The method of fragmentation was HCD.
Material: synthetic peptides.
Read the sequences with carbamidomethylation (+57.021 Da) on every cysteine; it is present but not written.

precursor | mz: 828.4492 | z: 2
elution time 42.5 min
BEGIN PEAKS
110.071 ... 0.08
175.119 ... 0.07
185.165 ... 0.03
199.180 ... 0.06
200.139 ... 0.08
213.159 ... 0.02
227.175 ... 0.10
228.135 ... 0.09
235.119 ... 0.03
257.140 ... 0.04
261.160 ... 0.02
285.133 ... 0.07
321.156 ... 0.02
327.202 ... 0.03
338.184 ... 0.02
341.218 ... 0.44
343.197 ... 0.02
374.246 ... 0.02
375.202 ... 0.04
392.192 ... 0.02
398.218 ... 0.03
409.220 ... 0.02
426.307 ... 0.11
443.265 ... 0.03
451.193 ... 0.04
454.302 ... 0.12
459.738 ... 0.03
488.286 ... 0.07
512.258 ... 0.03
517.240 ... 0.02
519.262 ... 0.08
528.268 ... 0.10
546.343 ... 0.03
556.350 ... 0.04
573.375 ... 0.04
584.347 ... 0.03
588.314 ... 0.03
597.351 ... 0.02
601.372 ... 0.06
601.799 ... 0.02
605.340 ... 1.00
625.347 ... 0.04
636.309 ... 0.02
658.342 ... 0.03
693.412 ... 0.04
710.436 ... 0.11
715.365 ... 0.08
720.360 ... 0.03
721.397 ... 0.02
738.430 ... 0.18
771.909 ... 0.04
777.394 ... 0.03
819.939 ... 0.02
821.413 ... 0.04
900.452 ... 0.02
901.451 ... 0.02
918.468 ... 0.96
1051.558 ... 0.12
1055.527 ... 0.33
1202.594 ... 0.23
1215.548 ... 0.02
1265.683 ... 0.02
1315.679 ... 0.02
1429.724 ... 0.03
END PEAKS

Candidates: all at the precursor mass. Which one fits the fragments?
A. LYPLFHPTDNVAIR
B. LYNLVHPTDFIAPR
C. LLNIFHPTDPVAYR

C - LLNIFHPTDPVAYR. For the b and y ions, the match counts are 2 for A, 3 for B and 22 for C.

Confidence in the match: 99%
Ion assignments: 110.071 [immonium H], 175.119 [y1], 199.180 [a2], 200.139 [internal LN-28], 227.175 [b2], 228.135 [internal LN], 235.119 [internal HP], 257.140 [internal FH-28], 261.160 [internal IF], 285.133 [internal FH], 321.156 [y2-17], 338.184 [y2], 341.218 [b3], 375.202 [internal NIF], 392.192 [y3-17], 398.218 [internal IFH], 409.220 [y3], 426.307 [a4], 451.193 [internal HPTD], 454.302 [b4], 459.738 [y8(2+)], 488.286 [internal LNIF], 512.258 [internal NIFH], 519.262 [y9-18(2+)], 528.268 [y9(2+)], 573.375 [a5], 584.347 [b5-17], 588.314 [y5-17], 601.372 [b5], 601.799 [y10(2+)], 605.340 [y5], 658.342 [y11(2+)], 710.436 [a6], 715.365 [y12(2+)], 721.397 [b6-17], 738.430 [b6], 771.909 [y13(2+)], 819.939 [precursor-17(2+)], 821.413 [y7], 900.452 [y8-18], 901.451 [y8-18 M+1], 918.468 [y8], 1051.558 [b9], 1055.527 [y9], 1202.594 [y10], 1315.679 [y11], 1429.724 [y12]